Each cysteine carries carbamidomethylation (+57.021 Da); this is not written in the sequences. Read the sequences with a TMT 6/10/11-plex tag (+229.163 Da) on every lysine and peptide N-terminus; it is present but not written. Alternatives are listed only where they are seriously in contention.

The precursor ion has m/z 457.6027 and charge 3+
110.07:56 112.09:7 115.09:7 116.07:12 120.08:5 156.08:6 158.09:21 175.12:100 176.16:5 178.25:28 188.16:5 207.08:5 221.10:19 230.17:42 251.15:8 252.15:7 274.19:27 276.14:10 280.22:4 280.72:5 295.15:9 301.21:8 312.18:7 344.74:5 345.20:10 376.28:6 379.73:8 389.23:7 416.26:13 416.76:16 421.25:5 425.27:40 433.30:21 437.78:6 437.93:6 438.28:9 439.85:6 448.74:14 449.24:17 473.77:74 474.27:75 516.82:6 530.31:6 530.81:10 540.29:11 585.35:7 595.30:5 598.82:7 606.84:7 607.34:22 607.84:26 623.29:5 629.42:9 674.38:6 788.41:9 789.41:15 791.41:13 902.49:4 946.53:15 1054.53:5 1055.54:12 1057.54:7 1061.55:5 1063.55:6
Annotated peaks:
  175.12 y1+ +R
  312.18 y2+ +H
  425.27 y3+ +L
  540.29 y4+ +N[Deamidated]
  416.26 b3++ +KED
  946.53 b4+ +N[Deamidated]
  473.77 b4++
  530.31 b5++ +L
  158.09 y1-NH3+
  295.15 y2-NH3+
  110.07 immonium H
  112.09 immonium R-NH3
  230.17 whole tag
  474.27 b4++ isotope
Interpretation: KEDN[Deamidated]LHR, strong
Mods: deamidation on N4; Elemental formula: C53[13C]8H101N15[15N]2O18; Precursor mass error: +10.4 ppm; Bonds covered: 4 of 6; Source protein: Ribonuclease Y (rny, Q24W62); Position in protein: 119-125; Organism: Desulfitobacterium hafniense; Order taken from the database: K1-D3

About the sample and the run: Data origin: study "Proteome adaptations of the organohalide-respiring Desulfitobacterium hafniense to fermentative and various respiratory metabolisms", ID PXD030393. The sample under study is from Desulfitobacterium hafniense DCB-2. Recorded for this sample: strain: DCB-2; material: cells; extract: OFF-Gel peptide fraction; fraction: 06. Digestion: trypsin. The instrument in this experiment was Orbitrap Fusion Lumos; ions were fragmented by HCD.